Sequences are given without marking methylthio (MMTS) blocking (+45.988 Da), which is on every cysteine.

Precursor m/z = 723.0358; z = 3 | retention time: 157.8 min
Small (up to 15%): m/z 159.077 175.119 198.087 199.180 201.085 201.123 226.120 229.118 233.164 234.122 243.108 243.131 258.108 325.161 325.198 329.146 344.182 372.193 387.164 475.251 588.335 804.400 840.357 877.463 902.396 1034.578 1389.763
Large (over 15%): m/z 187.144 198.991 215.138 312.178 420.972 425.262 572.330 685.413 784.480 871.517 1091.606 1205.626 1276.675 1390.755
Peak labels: {"internal AS": 159.077, "y1": 175.119, "b3-H2O": 198.087, "internal AE": 201.085, "internal ANG": 243.108, "internal EQ": 258.108, "y2": 312.178, "internal AEQ": 329.146, "y3": 425.262, "y4": 572.330, "y5": 685.413, "y6": 784.480, "y7": 871.517, "y8": 1034.578, "y9": 1091.606, "y11": 1276.675, "y12": 1389.763}
Peptide: GASSAEQFLANGYSVIFLHR
Conf.: confident
Other candidates: none
Monoisotopic mass: 2166.0858 Da; Precursor mass error: -0.1 ppm; Matched intensity: 45%; Backbone bonds with an ion: 11 of 19; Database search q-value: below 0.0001; Observed mass: 2166.086 Da; Residues the ladder does not order: G1-F8, A10-N11

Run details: The sample under study is from Saccharomyces cerevisiae. Conditions of this sample: material: whole cell lysate, affinity pulldown eluate; medium: YPD; time: mid-exponential phase. Protease for the digest: trypsin. Spectrometer: Q Exactive.